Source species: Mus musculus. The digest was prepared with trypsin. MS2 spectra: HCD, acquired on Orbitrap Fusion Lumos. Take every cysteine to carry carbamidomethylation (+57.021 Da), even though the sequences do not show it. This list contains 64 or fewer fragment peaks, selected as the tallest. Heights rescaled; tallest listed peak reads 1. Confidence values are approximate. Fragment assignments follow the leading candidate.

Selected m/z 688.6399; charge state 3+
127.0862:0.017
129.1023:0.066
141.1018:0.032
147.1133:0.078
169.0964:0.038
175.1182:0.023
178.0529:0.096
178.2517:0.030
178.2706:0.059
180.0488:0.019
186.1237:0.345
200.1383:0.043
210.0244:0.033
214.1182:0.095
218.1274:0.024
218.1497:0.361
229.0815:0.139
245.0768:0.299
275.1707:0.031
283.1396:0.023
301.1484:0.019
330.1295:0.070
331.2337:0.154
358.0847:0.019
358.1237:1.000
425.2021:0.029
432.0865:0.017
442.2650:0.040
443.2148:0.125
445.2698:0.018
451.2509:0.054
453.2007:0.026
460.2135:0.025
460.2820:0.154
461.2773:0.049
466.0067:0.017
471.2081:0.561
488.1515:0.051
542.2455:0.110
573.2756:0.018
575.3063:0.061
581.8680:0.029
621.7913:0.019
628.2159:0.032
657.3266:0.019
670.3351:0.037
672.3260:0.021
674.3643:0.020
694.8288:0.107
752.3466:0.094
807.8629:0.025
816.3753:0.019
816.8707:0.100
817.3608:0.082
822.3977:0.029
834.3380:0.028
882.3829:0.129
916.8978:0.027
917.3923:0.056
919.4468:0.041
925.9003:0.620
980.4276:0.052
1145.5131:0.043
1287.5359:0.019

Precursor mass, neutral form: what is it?
2062.898 Da. Working: subtract the proton mass 1.00728 from the m/z, then multiply by 3.

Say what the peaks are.
y16^2 = 925.9003, a2 = 186.1237, y15^2 = 882.3829, y12^2 = 694.8288, y14^2 = 816.8707, b2 = 214.1182, y13^2 = 752.3466, y16-NH3^2 = 917.3923, y8^2 = 451.2509, y16-H2O^2 = 916.8978, y14-H2O^2 = 807.8629, y1 = 175.1182, b3-H2O = 283.1396, y6 = 674.3643, y6-NH3 = 657.3266, b3 = 301.1484, y10^2 = 573.2756

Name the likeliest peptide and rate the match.
NVSMEDNEEDRAQTGVNR
Estimated confidence: 99%

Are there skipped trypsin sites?
Missed after R11; count 1.

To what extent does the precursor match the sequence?
+0.2 ppm, based on a calculated m/z of 688.6397.